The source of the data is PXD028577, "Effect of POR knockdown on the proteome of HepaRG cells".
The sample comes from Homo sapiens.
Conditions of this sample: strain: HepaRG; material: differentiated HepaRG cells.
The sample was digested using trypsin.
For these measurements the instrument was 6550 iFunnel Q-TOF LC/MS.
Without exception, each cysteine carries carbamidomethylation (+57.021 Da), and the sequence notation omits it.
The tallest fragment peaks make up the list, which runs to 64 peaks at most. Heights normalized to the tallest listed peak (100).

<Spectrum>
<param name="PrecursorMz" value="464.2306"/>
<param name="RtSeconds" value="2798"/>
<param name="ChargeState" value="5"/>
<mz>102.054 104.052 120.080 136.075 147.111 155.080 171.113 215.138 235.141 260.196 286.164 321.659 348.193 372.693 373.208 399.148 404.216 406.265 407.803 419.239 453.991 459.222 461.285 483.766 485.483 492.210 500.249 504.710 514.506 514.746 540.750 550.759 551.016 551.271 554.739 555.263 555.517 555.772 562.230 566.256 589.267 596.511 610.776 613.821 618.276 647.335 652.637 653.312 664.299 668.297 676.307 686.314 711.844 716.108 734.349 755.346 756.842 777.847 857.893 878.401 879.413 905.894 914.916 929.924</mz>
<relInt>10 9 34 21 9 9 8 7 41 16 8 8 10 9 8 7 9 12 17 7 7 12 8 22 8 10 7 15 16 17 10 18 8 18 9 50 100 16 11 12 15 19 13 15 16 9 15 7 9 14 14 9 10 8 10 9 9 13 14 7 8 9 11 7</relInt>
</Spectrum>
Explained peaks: none
Potential peptides: none found